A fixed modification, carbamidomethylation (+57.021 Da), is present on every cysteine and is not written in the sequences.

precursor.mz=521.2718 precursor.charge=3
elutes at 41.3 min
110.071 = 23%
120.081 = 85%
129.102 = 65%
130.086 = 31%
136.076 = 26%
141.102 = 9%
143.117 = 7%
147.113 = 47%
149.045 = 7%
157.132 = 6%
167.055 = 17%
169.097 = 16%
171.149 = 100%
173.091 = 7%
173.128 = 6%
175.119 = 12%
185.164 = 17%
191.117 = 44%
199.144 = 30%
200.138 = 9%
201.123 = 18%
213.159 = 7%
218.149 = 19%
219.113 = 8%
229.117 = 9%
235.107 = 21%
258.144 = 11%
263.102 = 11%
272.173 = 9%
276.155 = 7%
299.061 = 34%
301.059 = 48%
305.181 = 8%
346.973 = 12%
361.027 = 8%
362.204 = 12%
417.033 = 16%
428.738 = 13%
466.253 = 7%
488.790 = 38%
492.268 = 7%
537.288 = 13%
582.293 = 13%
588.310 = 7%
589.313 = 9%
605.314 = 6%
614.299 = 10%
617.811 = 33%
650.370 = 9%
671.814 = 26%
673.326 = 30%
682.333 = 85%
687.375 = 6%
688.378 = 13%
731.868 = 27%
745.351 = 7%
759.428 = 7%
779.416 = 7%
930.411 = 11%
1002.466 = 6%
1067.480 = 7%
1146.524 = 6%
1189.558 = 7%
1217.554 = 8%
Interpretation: VVEACERLGSVGSAK
Confidence in the match: 99%
Formula: C64H112N20O23S
Monoisotopic mass: 1560.7930 Da
Precursor mass error: +0.4 ppm
Explained intensity: 44%
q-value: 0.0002
Precursor neutral mass: 1560.794 Da
Residues the ladder does not order: C5-V11
Peaks accounted for:
129.102 → y1-H2O
130.086 → y1-NH3
147.113 → y1
171.149 → a2
173.091 → y4-NH3^2
199.144 → b2
200.138 → y2-H2O
201.123 → y2-NH3
218.149 → y2
258.144 → internal-LGS
305.181 → y3
362.204 → y4
582.293 → y11^2
617.811 → y12^2
673.326 → y13-H2O^2
682.333 → y13^2
731.868 → y14^2

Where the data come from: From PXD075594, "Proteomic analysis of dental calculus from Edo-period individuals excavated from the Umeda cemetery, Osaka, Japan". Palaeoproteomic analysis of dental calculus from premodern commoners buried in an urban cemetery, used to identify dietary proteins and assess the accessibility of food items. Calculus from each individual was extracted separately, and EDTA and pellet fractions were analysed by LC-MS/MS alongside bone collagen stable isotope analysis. Protein cleavage by trypsin. Measured on Q Exactive Plus (HCD).